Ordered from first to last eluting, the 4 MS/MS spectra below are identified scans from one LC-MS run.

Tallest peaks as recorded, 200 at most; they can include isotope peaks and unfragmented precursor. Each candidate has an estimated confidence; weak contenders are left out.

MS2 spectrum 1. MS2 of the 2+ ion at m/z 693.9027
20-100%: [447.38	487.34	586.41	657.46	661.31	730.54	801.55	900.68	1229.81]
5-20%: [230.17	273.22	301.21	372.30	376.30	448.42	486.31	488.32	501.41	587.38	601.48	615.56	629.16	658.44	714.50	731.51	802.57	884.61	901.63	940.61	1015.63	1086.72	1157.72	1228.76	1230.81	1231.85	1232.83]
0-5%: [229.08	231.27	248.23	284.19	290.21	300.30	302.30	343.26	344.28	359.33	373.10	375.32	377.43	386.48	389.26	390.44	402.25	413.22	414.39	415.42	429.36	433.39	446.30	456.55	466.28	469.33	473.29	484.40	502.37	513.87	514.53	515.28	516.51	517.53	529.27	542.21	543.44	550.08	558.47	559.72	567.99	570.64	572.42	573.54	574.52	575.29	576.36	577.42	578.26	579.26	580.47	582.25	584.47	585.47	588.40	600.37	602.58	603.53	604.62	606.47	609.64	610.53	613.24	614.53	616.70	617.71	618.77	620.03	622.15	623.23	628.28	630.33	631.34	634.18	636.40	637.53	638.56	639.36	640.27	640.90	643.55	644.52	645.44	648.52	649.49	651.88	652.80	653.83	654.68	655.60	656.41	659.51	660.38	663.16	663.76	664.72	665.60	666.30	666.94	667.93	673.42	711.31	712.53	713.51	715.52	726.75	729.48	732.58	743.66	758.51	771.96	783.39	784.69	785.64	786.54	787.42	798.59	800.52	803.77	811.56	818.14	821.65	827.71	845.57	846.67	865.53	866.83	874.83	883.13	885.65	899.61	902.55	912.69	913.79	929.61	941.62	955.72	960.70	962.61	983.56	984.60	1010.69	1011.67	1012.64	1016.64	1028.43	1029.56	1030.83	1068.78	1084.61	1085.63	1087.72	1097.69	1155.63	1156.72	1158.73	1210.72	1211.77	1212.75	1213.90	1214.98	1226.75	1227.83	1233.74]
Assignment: (tmt)-AADVAGPEAK(tmt)
Est. probability: 0.99
Peaks accounted for: 273.22 a1+, 301.21 b1+, 344.28 a2+, 372.30 b2+, 373.10 b2+ isotope, 376.30 y1+, 377.43 y1+ isotope, 447.38 y2+, 448.42 y2+ isotope, 487.34 b3+, 488.32 b3+ isotope, 576.36 y3+, 577.42 y3+ isotope, 586.41 b4+, 587.38 b4+ isotope, 656.41 y4-NH3+, 657.46 b5+, 658.44 b5+ isotope, 712.53 y5-H2O+, 713.51 y5-NH3+, 714.50 b6+, 715.52 b6+ isotope, 730.54 y5+, 731.51 y5+ isotope, 801.55 y6+, 802.57 y6+ isotope, 900.68 y7+, 901.63 y7+ isotope, 940.61 b8+, 941.62 b8+ isotope, 1011.67 b9+, 1012.64 b9+ isotope, 1015.63 y8+, 1016.64 y8+ isotope, 1086.72 y9+, 1087.72 y9+ isotope

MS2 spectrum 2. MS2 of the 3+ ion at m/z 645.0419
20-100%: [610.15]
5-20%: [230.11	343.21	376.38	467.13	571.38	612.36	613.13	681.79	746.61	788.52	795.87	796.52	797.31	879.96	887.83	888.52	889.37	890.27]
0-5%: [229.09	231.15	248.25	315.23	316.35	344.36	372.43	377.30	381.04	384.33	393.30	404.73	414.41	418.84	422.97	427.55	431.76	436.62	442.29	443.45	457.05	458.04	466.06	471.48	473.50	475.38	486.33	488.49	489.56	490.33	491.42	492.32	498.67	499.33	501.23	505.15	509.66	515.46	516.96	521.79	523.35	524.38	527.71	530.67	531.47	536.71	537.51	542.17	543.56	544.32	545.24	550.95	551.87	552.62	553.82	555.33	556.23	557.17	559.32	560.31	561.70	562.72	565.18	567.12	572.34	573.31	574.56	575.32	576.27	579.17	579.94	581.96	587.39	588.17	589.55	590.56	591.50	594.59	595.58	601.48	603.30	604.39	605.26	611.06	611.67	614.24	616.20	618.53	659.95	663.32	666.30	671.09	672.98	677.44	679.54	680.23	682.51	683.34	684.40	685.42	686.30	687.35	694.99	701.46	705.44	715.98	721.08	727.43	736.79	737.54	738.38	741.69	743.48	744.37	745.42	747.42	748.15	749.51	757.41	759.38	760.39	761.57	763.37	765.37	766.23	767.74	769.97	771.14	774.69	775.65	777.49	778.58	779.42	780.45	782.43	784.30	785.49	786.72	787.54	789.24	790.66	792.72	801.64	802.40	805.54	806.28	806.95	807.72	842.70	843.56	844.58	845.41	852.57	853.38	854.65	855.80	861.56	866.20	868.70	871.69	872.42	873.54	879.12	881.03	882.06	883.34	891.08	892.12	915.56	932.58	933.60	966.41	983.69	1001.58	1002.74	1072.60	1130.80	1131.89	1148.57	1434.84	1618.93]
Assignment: (tmt)-IVELTSEATGGGGRK(tmt)
Est. probability: 0.99
Peaks accounted for: 315.23 a1+, 343.21 b1+, 376.38 y1+, 377.30 y1+ isotope, 442.29 b2+, 443.45 b2+ isotope, 467.13 y8++, 531.47 y9++, 536.71 b8++, 571.38 b3+, 681.79 y12++, 684.40 b4+, 743.48 y6-NH3+, 744.37 y6-NH3+ isotope, 746.61 y13++, 760.39 y6+, 761.57 y6+ isotope, 779.42 b14++, 785.49 b5+, 795.87 y14++, 843.56 y7-H2O+, 1001.58 b7+, 1002.74 b7+ isotope

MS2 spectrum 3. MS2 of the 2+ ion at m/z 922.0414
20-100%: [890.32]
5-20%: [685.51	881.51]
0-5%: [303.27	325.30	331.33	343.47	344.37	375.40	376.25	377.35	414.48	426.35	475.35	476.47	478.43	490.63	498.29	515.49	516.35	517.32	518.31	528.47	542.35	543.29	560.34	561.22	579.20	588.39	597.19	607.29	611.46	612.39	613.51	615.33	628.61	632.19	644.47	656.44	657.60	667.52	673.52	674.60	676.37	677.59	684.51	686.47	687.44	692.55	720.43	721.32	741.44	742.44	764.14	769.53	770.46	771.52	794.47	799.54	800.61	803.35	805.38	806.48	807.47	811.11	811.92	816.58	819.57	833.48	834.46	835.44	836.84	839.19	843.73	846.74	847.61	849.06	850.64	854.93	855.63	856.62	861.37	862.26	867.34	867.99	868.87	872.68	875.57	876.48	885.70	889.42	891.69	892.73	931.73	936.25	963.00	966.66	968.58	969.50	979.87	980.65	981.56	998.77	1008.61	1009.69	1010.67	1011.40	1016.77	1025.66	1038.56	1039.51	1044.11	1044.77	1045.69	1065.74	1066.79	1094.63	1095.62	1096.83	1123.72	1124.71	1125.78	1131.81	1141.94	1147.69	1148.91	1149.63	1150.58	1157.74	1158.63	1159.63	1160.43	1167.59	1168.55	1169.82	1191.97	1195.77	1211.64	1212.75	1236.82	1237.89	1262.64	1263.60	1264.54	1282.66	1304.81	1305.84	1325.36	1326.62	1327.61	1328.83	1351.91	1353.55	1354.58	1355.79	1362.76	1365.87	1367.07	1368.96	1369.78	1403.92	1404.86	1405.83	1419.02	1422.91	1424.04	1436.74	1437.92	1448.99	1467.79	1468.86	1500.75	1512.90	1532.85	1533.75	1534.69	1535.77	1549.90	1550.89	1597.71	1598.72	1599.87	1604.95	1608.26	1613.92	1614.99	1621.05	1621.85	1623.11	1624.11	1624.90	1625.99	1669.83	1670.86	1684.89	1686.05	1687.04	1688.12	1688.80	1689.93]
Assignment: (tmt)-TM(ox)EINPLNPIVK(tmt)
Est. probability: 0.90
Peaks accounted for: 376.25 y1+, 377.35 y1+ isotope, 685.51 y4+, 686.47 y4+ isotope, 799.54 y5+, 800.61 y5+ isotope, 834.46 b5+, 835.44 b5+ isotope, 1009.69 y7+, 1010.67 y7+ isotope, 1123.72 y8+, 1124.71 y8+ isotope, 1158.63 b8+, 1159.63 b8+ isotope

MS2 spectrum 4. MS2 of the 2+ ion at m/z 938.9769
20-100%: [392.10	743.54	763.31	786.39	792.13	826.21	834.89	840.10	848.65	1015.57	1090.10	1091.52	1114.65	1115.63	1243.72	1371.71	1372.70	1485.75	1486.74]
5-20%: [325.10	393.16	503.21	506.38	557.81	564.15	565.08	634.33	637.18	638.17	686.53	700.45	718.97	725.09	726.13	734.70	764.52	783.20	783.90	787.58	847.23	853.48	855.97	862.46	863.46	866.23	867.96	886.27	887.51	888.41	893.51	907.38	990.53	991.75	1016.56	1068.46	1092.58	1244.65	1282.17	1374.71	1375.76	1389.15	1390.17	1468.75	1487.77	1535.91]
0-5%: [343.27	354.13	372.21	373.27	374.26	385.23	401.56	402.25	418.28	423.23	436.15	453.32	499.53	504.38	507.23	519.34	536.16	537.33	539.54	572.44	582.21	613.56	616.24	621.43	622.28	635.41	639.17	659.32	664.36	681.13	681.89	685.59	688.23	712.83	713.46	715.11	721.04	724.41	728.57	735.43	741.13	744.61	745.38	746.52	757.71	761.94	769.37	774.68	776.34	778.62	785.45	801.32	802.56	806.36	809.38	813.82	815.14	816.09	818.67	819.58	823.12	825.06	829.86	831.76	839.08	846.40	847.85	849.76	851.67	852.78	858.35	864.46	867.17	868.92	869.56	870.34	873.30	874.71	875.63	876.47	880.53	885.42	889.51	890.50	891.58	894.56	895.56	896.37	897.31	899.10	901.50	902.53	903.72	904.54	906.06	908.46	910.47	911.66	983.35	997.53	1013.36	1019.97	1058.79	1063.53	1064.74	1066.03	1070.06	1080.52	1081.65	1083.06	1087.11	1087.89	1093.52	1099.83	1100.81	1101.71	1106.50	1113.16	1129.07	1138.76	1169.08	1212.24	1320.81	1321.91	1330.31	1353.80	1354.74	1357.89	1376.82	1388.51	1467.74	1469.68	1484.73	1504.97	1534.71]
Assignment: (tmt)-LC(cam)PWTQVEQNPIY
Est. probability: 0.99
Peaks accounted for: 343.27 b1+, 392.10 y3+, 393.16 y3+ isotope, 503.21 b2+, 504.38 b2+ isotope, 506.38 y4+, 507.23 y4+ isotope, 572.44 a3+, 634.33 y5+, 635.41 y5+ isotope, 763.31 y6+, 786.39 b4+, 787.58 b4+ isotope, 862.46 y7+, 863.46 y7+ isotope, 869.56 b5-H2O+, 887.51 b5+, 888.41 b5+ isotope, 990.53 y8+, 997.53 b6-H2O+, 1015.57 b6+, 1016.56 b6+ isotope, 1091.52 y9+, 1092.58 y9+ isotope, 1114.65 b7+, 1115.63 b7+ isotope, 1243.72 b8+, 1244.65 b8+ isotope, 1371.71 b9+, 1372.70 b9+ isotope, 1374.71 y11+, 1375.76 y11+ isotope, 1467.74 b10-H2O+, 1468.75 b10-NH3+, 1469.68 b10-NH3+ isotope, 1485.75 b10+, 1486.74 b10+ isotope, 1534.71 y12+

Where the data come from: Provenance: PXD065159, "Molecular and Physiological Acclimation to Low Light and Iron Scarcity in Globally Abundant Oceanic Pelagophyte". The specimen is from Pelagomonas calceolata. The study examines how the marine pelagophyte Pelagomonas calceolata acclimates to combined iron and light limitation. Cultures grown at high or low light and iron replete, deplete, or iron-resupplied were sampled at day and night for TMT-labelled proteomics, pooled into five TMT 10-plex sets with internal reference channels and fractionated by high-pH chromatography. Sample details: strain: CCMP1756; material: cells; medium: Aquil synthetic seawater; mixed conditions: iron replete, deplete and resupply at high and low light, day and night, plus pooled reference; fraction: 3. Digest: trypsin. MS/MS on LTQ Orbitrap Velos, fragmentation by CID. MS2 resolution: low (0.5 m/z tolerance).